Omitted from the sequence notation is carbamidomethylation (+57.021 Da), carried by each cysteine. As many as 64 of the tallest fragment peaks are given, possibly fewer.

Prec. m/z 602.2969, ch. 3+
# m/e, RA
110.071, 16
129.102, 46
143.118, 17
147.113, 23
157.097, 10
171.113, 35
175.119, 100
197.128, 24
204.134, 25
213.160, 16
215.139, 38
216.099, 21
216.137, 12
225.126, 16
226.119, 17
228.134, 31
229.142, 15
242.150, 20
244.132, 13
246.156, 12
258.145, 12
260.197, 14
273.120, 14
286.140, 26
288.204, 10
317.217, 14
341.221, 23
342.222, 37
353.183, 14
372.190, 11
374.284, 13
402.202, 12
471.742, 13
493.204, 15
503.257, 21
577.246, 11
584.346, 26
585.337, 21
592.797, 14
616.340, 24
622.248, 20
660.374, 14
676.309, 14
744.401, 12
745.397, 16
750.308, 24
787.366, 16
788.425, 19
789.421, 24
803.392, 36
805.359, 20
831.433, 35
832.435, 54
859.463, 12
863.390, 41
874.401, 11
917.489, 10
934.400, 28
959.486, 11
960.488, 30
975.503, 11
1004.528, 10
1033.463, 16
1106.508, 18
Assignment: FRPEQESKPGPFEEK
Confidence: 90%
Modified residues: none
Chemical formula: C81H121N21O26
Error: -5.7 ppm
Explained intensity: 11%
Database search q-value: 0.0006
From protein: Large ribosomal subunit protein uL2m (MRPL2, Q2TA12)
Organism: Bos taurus
Measured neutral mass: 1803.869 Da
Residues the ladder does not order: F1-E6, P9-E14
Explained peaks: y1 147.113 | y7 803.392 | y7^2 402.202 | b6 787.366 | b7 874.401 | y1-H2O 129.102 | y2-H2O 258.145
Probably mixed in: VAVEEVDEEGK/2 at m/z 602.29, with b2 171.113 | y2 204.134 | y5 577.246 | y6 676.309 | y7 805.359 | y8 934.400 | y9 1033.463

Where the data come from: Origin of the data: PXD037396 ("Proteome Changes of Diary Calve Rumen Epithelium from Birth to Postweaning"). The sample was prepared from Bos taurus. Experimental condition: strain: Holstein; material: rumen epithelium. Protease: trypsin. How were the spectra acquired? On Q Exactive HF, using HCD.